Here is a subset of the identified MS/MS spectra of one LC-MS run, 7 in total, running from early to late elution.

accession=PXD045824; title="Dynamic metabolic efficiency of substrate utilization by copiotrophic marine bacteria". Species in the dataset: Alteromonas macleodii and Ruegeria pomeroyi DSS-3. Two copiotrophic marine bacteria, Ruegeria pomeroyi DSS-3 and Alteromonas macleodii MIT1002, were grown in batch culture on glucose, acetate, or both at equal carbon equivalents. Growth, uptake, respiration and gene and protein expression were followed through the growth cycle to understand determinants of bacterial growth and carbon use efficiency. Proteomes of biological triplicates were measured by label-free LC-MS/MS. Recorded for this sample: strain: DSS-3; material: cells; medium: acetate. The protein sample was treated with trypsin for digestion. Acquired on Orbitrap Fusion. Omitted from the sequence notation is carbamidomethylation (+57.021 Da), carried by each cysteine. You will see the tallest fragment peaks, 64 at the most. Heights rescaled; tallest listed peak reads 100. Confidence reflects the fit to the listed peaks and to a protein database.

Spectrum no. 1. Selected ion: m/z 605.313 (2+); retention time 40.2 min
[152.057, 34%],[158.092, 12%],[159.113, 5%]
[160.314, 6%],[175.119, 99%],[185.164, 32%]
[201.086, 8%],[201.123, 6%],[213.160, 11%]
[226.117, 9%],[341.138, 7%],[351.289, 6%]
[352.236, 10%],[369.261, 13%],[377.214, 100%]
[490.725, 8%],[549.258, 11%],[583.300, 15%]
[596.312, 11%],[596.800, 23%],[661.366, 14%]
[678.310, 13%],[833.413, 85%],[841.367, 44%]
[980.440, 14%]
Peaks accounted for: 377.214 (y3); 175.119 (y1); 833.413 (b7); 841.367 (y7); 185.164 (a2); 596.800 (prec-NH3++); 661.366 (b5); 980.440 (y8-NH3); 369.261 (b3); 678.310 (y6); 158.092 (y1-NH3); 549.258 (y5); 596.312 (prec-H2O++); 213.160 (b2); 352.236 (b3-NH3); 490.725 (y8-NH3++)
Proposed peptide: VLRYEGDTTR
Confidence: 0.99
Formula: C51H84N16O18; Bonds covered: 6 of 9; From protein: Pseudouridine synthase (rluA, Q5LN20); Measured neutral mass: 1208.611 Da

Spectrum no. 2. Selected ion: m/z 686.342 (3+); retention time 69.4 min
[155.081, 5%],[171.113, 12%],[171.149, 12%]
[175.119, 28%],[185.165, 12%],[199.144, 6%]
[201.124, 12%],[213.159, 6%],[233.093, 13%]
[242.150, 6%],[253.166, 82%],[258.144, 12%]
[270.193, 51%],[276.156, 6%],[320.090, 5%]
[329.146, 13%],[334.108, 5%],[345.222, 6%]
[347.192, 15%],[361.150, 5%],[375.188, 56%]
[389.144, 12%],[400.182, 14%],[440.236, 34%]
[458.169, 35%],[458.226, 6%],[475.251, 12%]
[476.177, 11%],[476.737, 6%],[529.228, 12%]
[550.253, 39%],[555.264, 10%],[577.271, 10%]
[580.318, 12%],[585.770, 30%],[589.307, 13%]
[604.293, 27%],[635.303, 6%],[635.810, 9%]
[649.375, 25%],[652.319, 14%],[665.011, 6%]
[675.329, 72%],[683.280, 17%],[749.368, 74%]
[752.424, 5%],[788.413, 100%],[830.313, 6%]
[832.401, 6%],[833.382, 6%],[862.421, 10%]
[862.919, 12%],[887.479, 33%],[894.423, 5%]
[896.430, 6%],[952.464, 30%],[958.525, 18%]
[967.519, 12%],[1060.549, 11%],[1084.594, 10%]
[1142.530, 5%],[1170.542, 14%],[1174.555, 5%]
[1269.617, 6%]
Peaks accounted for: 788.413 (y7); 253.166 (b2-NH3); 675.329 (y6); 270.193 (b2); 550.253 (b10++); 887.479 (y8); 585.770 (b11++); 952.464 (b9); 175.119 (b3-H2O++); 604.293 (y5); 649.375 (b6); 958.525 (y9); 347.192 (y3); 400.182 (int. AEQA); 1170.542 (b11); 329.146 (int. AEQ); 185.165 (int. VI-CO); 475.251 (y4); 862.919 (y17-CH4SO++ isotope); 171.113 (int. AV); 258.144 (y2-H2O); 862.421 (y17-CH4SO++); 635.810 (b12++ isotope); 665.011 (prec-CH4SO+++); 635.303 (b12++); 276.156 (y2); 1269.617 (b12); 213.159 (int. VI); 458.226 (y4-NH3); 476.737 (b9++); 894.423 (y17++); 155.081 (int. PG); 334.108 (int. DM[+15.9949]A); 320.090 (int. GDM[+15.9949])
Proposed peptide: LRPPGQMGDM[+15.9949]AVIAEQAEK
Confidence: 0.99
Formula: C86H145N25O29S2; Bonds covered: 11 of 18; From protein: HIT family protein (SPO1386, Q5LTM7); Measured neutral mass: 2056.004 Da

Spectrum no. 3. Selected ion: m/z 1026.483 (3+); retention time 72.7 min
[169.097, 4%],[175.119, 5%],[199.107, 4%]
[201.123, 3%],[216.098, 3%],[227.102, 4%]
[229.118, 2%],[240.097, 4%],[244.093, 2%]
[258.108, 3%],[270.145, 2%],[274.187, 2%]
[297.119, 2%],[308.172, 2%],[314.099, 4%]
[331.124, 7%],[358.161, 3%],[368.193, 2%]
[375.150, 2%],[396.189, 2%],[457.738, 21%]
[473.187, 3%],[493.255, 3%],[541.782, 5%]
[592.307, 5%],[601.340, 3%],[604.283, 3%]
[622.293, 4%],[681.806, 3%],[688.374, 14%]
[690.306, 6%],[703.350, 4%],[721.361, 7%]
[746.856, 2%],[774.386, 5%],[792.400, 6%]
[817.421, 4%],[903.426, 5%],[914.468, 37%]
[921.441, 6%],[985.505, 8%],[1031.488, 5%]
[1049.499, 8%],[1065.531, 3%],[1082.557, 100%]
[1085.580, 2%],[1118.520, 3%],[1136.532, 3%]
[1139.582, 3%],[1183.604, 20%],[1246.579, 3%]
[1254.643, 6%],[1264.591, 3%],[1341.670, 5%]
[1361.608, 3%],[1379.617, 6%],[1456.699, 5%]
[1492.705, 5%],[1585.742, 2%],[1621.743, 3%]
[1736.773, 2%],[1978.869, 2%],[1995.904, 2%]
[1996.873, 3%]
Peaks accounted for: 1082.557 (y11); 914.468 (y9); 457.738 (y9++); 1183.604 (y12); 688.374 (y7); 985.505 (y10); 1049.499 (b10); 331.124 (int. SQD); 721.361 (b7); 792.400 (b8); 1254.643 (y13); 921.441 (b9); 1379.617 (b13); 690.306 (b13++); 1031.488 (b10-H2O); 592.307 (y12++); 903.426 (b9-H2O); 541.782 (y11++); 1456.699 (y15); 1341.670 (y14); 175.119 (y1); 1492.705 (b14); 774.386 (b8-H2O); 622.293 (b6); 169.097 (int. PA); 199.107 (int. TP); 227.102 (int. PE); 240.097 (b2-H2O); 817.421 (y8); 703.350 (b7-H2O); 1264.591 (b12); 601.340 (y6); 1621.743 (b15); 216.098 (int. QS); 258.108 (b2); 1361.608 (b13-H2O); 604.283 (b6-H2O); 1065.531 (y11-NH3); 358.161 (int. DLE); 201.123 (int. DL-CO); 493.255 (y10++); 1118.520 (b11-H2O); 1246.579 (b12-H2O); 473.187 (int. DLED); 1136.532 (b11); 229.118 (int. DL); 1585.742 (y16); 1995.904 (b19); 1736.773 (b16); 270.145 (int. ATP); 244.093 (int. QD); 375.150 (int. DSAT); 1978.869 (b19-NH3); 274.187 (y2); 297.119 (b3-H2O); 746.856 (b14++); 308.172 (int. VAH); 396.189 (b4-H2O)
Proposed peptide: EQGVAHVAEQSQDLEDSATPAPESGGNVVR
Confidence: 0.99
Formula: C126H201N39O51; Bonds covered: 22 of 29; From protein: Transcriptional regulator, MerR family (SPO2496, Q5LQJ3); Measured neutral mass: 3076.427 Da

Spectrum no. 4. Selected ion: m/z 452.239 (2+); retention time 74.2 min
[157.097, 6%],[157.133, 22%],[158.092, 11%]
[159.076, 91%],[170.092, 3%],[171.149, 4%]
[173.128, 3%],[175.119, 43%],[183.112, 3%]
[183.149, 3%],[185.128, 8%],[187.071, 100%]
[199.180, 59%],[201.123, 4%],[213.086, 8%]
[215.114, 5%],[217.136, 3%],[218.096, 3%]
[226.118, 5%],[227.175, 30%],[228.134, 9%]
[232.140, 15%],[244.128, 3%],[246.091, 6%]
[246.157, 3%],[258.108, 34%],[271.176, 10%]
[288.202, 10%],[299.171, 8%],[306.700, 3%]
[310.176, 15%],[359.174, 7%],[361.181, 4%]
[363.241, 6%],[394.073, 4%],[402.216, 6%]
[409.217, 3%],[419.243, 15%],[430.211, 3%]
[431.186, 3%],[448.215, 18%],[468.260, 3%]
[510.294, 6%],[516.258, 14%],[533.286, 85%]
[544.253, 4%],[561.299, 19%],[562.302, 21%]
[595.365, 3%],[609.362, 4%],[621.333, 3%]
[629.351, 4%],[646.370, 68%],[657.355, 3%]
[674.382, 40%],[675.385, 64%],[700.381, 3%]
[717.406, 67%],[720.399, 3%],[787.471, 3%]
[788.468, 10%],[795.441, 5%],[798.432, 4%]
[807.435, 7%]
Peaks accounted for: 187.071 (b2); 159.076 (a2); 533.286 (y4); 646.370 (y5); 717.406 (y6); 175.119 (y1); 258.108 (b3); 157.133 (int. AL-CO); 419.243 (y3); 516.258 (y4-NH3); 158.092 (y1-NH3); 271.176 (y2-NH3); 288.202 (y2); 228.134 (int. LN); 185.128 (int. AL); 299.171 (int. ALN); 359.174 (int. LNM); 246.091 (int. NM); 402.216 (y3-NH3); 430.211 (int. ALNM); 700.381 (y6-NH3); 218.096 (int. NM-CO)
Proposed peptide: DAALNMLR
Confidence: 0.99
Formula: C37H66N12O12S; Bonds covered: 6 of 7; Measured neutral mass: 902.463 Da
Probably mixed in: IILLSEGR, 2+, precursor 450.78. Ions: 227.175 (b2); 232.140 (y2); 361.181 (y3); 448.215 (y4); 561.299 (y5); 674.382 (y6); 787.471 (y7)

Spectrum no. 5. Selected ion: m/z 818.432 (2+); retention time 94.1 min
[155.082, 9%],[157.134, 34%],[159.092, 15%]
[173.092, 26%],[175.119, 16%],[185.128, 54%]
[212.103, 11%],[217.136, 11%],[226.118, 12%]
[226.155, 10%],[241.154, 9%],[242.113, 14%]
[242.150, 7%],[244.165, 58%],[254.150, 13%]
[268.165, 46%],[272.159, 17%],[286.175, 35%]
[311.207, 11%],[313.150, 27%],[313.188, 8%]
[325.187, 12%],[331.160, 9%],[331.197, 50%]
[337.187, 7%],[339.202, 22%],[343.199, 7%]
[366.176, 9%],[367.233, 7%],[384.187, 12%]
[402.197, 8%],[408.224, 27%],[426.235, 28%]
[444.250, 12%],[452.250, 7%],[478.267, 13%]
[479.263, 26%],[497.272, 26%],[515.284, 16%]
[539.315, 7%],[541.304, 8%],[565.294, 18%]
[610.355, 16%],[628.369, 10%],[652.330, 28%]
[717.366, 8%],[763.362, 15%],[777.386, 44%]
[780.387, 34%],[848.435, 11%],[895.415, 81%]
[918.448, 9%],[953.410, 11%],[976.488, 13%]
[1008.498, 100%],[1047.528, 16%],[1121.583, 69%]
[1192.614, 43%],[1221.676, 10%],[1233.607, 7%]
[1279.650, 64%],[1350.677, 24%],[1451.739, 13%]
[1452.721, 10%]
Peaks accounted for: 1008.498 (y9); 895.415 (y8); 1121.583 (y10); 1279.650 (y12); 244.165 (y2); 185.128 (b2); 331.197 (y3); 268.165 (b3-H2O); 1192.614 (y11); 286.175 (b3); 157.134 (a2); 780.387 (y7); 426.235 (b5-H2O); 652.330 (y6); 173.092 (int. AT); 497.272 (b6-H2O); 1350.677 (y13); 339.202 (b4-H2O); 565.294 (y5); 272.159 (int. SAL); 515.284 (b6); 610.355 (b7-H2O); 763.362 (y7-NH3); 1451.739 (y14); 478.267 (y4); 254.150 (int. SAL-H2O); 444.250 (b5); 628.369 (b7); 226.155 (y2-H2O); 155.082 (int. AT-H2O); 331.160 (int. ATAS); 313.188 (y3-H2O); 717.366 (y14-H2O++); 343.199 (int. ASAL)
Proposed peptide: LATASALLDQSSFSPK
Confidence: 0.99
Formula: C72H118N18O25; Bonds covered: 13 of 15; From protein: tRNA uridine 5-carboxymethylaminomethyl modification enzyme MnmG (mnmG, Q5LWF3); Measured neutral mass: 1634.849 Da
Probably mixed in: AIRLPAQQANSAWAQAPGTEAFR, 3+, precursor 818.76. Ions: 175.119 (y1); 777.386 (y7); 976.488 (y9); 1221.676 (b12); 1233.607 (y11)

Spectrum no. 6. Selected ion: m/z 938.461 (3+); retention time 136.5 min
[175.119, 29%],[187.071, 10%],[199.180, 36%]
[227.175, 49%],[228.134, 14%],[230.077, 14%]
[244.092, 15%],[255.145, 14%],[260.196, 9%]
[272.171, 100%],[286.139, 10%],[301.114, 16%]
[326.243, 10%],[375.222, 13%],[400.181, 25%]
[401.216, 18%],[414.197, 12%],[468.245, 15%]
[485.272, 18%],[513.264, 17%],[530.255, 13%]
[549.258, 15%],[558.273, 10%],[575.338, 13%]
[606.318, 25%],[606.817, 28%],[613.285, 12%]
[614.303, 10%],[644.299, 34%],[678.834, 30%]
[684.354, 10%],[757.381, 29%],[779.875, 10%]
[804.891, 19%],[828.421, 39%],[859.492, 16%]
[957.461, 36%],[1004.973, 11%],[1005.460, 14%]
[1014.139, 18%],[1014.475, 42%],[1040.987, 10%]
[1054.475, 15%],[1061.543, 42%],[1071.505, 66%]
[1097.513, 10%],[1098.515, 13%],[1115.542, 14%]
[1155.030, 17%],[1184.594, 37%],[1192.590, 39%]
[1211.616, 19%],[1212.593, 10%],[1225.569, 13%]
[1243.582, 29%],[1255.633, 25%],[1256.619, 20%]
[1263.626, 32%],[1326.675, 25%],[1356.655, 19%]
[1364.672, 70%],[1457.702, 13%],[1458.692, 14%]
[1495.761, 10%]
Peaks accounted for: 272.171 (y2); 1071.505 (y9); 227.175 (b2); 1014.475 (b11); 828.421 (y7); 1184.594 (y10); 957.461 (b10); 199.180 (a2); 644.299 (y5); 757.381 (y6); 175.119 (y1); 1243.582 (b13); 1326.675 (y12); 1255.633 (y11); 1356.655 (b14); 401.216 (y3); 1054.475 (y9-NH3); 244.092 (int. NE); 255.145 (y2-NH3); 228.134 (int. LN); 230.077 (int. GDG); 530.255 (y4); 1457.702 (y13); 1225.569 (b13-H2O); 1098.515 (b12-H2O isotope); 684.354 (b7); 187.071 (int. GE); 1097.513 (b12-H2O); 326.243 (b3)
Proposed peptide: IIVGDGEGDTGTQLMAALNEALNEEPR
Confidence: 0.99
Formula: C117H193N33O45S; Bonds covered: 18 of 26; From protein: Glutamine amidotransferase domain-containing protein (SPO0136, Q5LWT1); Measured neutral mass: 2812.361 Da
Probably mixed in: VADNITAMSDGNLTVDLK, 2+, precursor 938.97. Ions: 260.196 (y2); 286.139 (b3); 375.222 (y3); 400.181 (b4); 513.264 (b5); 575.338 (y5); 859.492 (y8); 1061.543 (y10); 1192.590 (y11); 1263.626 (y12); 1364.672 (y13)

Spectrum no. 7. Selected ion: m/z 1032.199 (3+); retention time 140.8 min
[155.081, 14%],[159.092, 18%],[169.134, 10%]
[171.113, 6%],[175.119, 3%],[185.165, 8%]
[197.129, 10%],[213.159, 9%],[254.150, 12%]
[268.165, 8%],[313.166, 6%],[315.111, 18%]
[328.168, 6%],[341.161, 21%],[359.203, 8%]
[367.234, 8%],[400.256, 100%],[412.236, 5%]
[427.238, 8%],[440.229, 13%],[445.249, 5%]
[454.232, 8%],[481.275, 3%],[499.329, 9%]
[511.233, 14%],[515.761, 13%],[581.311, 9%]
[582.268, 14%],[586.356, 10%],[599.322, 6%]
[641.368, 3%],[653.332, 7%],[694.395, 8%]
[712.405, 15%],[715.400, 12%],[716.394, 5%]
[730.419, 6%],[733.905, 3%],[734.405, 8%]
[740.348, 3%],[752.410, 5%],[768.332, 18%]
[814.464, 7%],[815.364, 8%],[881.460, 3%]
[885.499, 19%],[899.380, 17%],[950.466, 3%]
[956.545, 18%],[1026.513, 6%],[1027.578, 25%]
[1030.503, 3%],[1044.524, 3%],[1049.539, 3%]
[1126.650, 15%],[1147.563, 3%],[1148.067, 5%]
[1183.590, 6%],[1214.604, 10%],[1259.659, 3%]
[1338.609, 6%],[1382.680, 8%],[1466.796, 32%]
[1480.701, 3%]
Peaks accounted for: 400.256 (y4); 1466.796 (y15); 1027.578 (y11); 341.161 (int. PGW); 885.499 (y9); 315.111 (int. PGC); 159.092 (Imm-W); 956.545 (y10); 712.405 (b7-H2O); 1126.650 (y12); 155.081 (int. PG); 511.233 (int. PGCPV); 582.268 (int. PGCPVA); 440.229 (int. PGWV); 715.400 (y7); 254.150 (int. VPG); 586.356 (y6); 169.134 (int. PV-CO); 197.129 (int. PV); 213.159 (b2); 499.329 (y5); 185.165 (a2); 454.232 (int. PVAGE); 427.238 (b4-H2O); 268.165 (int. PVA); 814.464 (y8); 730.419 (b7); 1026.513 (prec-NH3+++); 171.113 (int. VA); 445.249 (b4); 733.905 (y15++); 641.368 (b6-H2O); 1044.524 (b10)
Proposed peptide: VIMTLTAPGCPVAGEMPGWVAAAVESVPGVK
Confidence: 0.90
Formula: C138H224N34O40S3; Bonds covered: 14 of 30; From protein: MIP18 family-like domain-containing protein (SPO2619, Q5LQ77); Measured neutral mass: 3093.575 Da